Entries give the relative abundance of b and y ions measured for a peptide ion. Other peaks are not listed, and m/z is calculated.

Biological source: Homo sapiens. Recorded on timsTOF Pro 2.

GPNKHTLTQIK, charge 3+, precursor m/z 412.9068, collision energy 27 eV
* MZ 260.1969 INT 45 <y2>
* MZ 267.6428 INT 56 <b5++>
* MZ 318.1666 INT 66 <b6++>
* MZ 352.2211 INT 97 <y6++>
* MZ 374.7086 INT 26 <b7++>
* MZ 388.2554 INT 10 <y3>
* MZ 397.2194 INT 23 <b4>
* MZ 420.7505 INT 44 <y7++>
* MZ 425.2325 INT 33 <b8++>
* MZ 489.3031 INT 89 <y4>
* MZ 541.8195 INT 100 <y9++>
* MZ 590.3458 INT 22 <y10++>
* MZ 602.3872 INT 51 <y5>
* MZ 635.3260 INT 25 <b6>
* MZ 703.4349 INT 65 <y6>
* MZ 840.4938 INT 25 <y7>
* MZ 849.4577 INT 22 <b8>

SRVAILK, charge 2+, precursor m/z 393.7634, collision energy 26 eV
* MZ 260.1969 INT 16 <y2>
* MZ 343.2088 INT 33 <b3>
* MZ 373.2809 INT 8 <y3>
* MZ 414.2459 INT 72 <b4>
* MZ 527.3300 INT 100 <b5>
* MZ 543.3865 INT 7 <y5>
* MZ 640.4141 INT 85 <b6>

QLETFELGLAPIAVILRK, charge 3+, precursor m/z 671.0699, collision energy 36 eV
* MZ 490.8344 INT 100 <y9++>
* MZ 529.3820 INT 84 <y4>
* MZ 699.4875 INT 86 <y6>
* MZ 748.3512 INT 74 <b6>
* MZ 909.6244 INT 56 <y8>

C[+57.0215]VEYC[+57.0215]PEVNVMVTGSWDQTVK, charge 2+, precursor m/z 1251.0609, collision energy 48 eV
* MZ 389.1489 INT 71 <b3>
* MZ 590.3144 INT 100 <y5>
* MZ 712.2429 INT 35 <b5>
* MZ 1021.4949 INT 37 <y9>
* MZ 1037.4067 INT 34 <b8>
* MZ 1120.5634 INT 15 <y10>
* MZ 1250.5181 INT 15 <b10>
* MZ 1251.6038 INT 42 <y11>
* MZ 1350.6722 INT 40 <y12>
* MZ 1381.5585 INT 22 <b11>
* MZ 1464.7151 INT 17 <y13>

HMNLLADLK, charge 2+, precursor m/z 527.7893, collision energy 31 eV
* MZ 260.1969 INT 65 <y2>
* MZ 269.1067 INT 33 <b2>
* MZ 446.2609 INT 100 <y4>
* MZ 496.2337 INT 53 <b4>
* MZ 559.3450 INT 24 <y5>
* MZ 672.4291 INT 38 <y6>
* MZ 680.3549 INT 54 <b6>
* MZ 786.4720 INT 23 <y7>
* MZ 795.3818 INT 46 <b7>
* MZ 917.5125 INT 43 <y8>

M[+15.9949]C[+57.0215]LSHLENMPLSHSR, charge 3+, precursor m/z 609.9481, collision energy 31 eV
* MZ 348.6930 INT 84 <y6++>
* MZ 399.2099 INT 11 <y3>
* MZ 486.2419 INT 56 <y4>
* MZ 501.2126 INT 100 <b8++>
* MZ 599.3260 INT 86 <y5>
* MZ 696.3787 INT 75 <y6>
* MZ 704.3435 INT 11 <y12++>
* MZ 941.4622 INT 38 <y8>
* MZ 1070.5048 INT 49 <y9>
* MZ 1132.4584 INT 42 <b9>
* MZ 1183.5889 INT 31 <y10>

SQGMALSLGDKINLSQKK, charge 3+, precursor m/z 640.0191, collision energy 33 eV
* MZ 273.1194 INT 39 <b3>
* MZ 275.2078 INT 40 <y2>
* MZ 479.8058 INT 100 <y8++>
* MZ 490.2984 INT 13 <y4>
* MZ 588.2810 INT 10 <b6>
* MZ 603.3824 INT 21 <y5>
* MZ 622.3721 INT 62 <y11++>
* MZ 665.8881 INT 76 <y12++>
* MZ 717.4254 INT 11 <y6>
* MZ 722.4301 INT 75 <y13++>
* MZ 757.9487 INT 13 <y14++>
* MZ 823.4689 INT 30 <y15++>
* MZ 830.5094 INT 10 <y7>
* MZ 851.9797 INT 55 <y16++>
* MZ 958.6044 INT 28 <y8>
* MZ 1130.6528 INT 10 <y10>
* MZ 1330.7689 INT 34 <y12>
* MZ 1443.8529 INT 10 <y13>

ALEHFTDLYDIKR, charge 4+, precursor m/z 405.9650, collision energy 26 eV
* MZ 303.2139 INT 12 <y2>
* MZ 416.2980 INT 57 <y3>
* MZ 451.2299 INT 49 <b4>
* MZ 461.7533 INT 18 <y7++>
* MZ 531.3250 INT 100 <y4>
* MZ 598.2984 INT 20 <b5>
* MZ 694.3882 INT 29 <y5>
* MZ 807.4723 INT 21 <y6>
* MZ 922.4993 INT 32 <y7>
* MZ 1023.5469 INT 9 <y8>